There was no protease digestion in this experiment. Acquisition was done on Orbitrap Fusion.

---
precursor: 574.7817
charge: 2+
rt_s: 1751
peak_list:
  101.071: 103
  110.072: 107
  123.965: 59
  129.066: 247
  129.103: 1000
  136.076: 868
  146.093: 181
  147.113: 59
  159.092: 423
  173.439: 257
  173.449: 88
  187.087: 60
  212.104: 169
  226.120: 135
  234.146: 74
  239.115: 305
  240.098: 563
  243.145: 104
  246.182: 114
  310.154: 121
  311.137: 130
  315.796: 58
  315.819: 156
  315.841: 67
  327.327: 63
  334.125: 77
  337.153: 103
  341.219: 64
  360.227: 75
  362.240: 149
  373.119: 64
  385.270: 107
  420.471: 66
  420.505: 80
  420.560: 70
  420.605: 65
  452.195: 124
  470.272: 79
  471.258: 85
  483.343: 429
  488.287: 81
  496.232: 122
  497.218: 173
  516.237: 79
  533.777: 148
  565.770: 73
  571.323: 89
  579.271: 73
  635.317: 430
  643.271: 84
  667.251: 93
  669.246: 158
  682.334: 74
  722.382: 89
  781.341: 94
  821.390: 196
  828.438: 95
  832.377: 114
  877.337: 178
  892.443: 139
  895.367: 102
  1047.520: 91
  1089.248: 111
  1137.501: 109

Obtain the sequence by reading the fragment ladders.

Since the precursor at m/z 574.7817 has charge 2+, its neutral mass is 1147.549 Da.

y ladder, starting at 19.018 for water plus a proton, read from the C-terminus:
y2 246.182: +227.164 = a gap that fits K + V (order open)
y3 360.227: +114.045 = N
y4 488.287: +128.060 = Q
y5 635.317: +147.030 = M(+15.99)
y6 821.390: +186.073 = W
y7 892.443: +71.053 = A
What is left from the last y ion to MH+: 256.11 = perhaps Q + Q

That gives [256.11 Da]AWM[Oxidation]QN[227.164 Da]; these steps do not settle the rest.

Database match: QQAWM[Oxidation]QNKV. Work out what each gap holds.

- QQ: calculated 256.117, observed 256.11
- KV: calculated 227.163, observed 227.164
The peptide's calculated mass is 1147.544 Da.

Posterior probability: 99%
Identified fragments:
- y2, 246.182
- y3, 360.227
- y4, 488.287
- y5, 635.317
- y6, 821.390
- y7, 892.443
- b8++, 516.237
- y4-H2O, 470.272
- y4-NH3, 471.258
- y5-CH4SO, 571.323
- y7-CH4SO, 828.438
- b2-H2O, 239.115
- b2-NH3, 240.098
- b3-H2O, 310.154
- b3-NH3, 311.137
- b4-H2O, 496.232
- b4-NH3, 497.218
- b5-H2O, 643.271
- a1, 101.071
- precursor-H2O++, 565.770
- immonium W, 159.092